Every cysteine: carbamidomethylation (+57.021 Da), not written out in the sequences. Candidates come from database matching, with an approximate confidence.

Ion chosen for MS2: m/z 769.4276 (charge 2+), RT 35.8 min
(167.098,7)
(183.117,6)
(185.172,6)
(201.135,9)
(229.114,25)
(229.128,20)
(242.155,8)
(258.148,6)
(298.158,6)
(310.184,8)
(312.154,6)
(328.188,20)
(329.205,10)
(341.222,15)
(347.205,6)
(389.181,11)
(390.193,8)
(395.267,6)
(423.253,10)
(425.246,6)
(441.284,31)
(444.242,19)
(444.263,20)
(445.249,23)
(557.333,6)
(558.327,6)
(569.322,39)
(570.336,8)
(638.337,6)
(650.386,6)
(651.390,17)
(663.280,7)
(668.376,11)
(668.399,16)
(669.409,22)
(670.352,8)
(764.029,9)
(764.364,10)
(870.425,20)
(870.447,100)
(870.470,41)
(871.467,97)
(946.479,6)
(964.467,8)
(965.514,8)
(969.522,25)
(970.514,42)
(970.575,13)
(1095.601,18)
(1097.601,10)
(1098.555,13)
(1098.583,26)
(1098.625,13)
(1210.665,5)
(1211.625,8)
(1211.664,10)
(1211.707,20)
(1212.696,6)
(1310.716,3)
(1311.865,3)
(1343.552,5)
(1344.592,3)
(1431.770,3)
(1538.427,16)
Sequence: EVVLQVPSELPAEK (secure, 99%)
Calculated mass: 1536.8399 Da
Precursor error: +0.5 ppm
Matched intensity: 29%
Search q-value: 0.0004
Residues whose order the peaks leave open: E1-V2, P7-E9, P11-K14
Peak labels: b2 229.114, y2-H2O 258.148, b3 328.188, b4-H2O 423.253, y4 444.242, y5 557.333, b5 569.322, b6-H2O 650.386, b6 668.399, y8 870.447, y9 969.522, y10 1097.601, y11 1210.665

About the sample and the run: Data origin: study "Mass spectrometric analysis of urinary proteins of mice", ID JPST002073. Species sampled: Mus musculus. Sample details: material: urine. Enzyme: trypsin. Run on TripleTOF 5600.